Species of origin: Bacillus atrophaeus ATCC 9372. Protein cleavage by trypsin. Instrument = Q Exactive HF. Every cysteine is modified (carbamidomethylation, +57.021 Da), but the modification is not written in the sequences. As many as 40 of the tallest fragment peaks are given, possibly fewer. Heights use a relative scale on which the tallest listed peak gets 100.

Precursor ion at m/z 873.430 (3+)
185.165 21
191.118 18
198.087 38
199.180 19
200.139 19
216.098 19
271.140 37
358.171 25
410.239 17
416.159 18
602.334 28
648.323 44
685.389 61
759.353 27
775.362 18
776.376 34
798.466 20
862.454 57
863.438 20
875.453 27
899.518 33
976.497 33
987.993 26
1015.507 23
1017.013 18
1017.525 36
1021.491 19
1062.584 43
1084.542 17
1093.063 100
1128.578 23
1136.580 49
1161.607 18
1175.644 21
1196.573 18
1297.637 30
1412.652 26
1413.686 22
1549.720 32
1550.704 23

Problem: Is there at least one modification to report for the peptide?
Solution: No.

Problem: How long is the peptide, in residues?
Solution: 25 amino acid residues.

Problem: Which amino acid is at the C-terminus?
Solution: The residue is lysine (K).

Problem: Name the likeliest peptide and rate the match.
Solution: GTGMSPLAQILHDTGYTVQGSDIEK
ID confidence: 99%
Other candidates: none

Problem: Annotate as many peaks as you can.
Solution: y20^2 = 1093.06; y21^2 = 1136.58; y6 = 648.32; b3-18 = 198.09; y7 = 776.38; y9 = 976.50; y14 = 1549.72; y12 = 1297.64; y8 = 875.45; y7-17 = 759.35; y13 = 1412.65; y18^2 = 987.99; b3 = 216.10; y11 = 1196.57; b5-18 = 416.16; y14^2 = 775.36; internal PLAQ = 410.24; y20-17^2 = 1084.54

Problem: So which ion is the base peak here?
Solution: For m/z 1093.063, the assignment is y20^2: the last 20 residues (PLAQILHDTGYTVQGSDIEK), charge 2+.

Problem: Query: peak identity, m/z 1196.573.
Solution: The ion y11 gives the peak at m/z 1196.573; it corresponds to the last 11 residues (GYTVQGSDIEK), charge 1+.

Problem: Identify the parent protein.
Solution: UDP-N-acetylmuramate--L-alanine ligase (murC, A0ABM5LZY5), residues 11 to 35.

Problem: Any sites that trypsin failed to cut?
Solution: None present.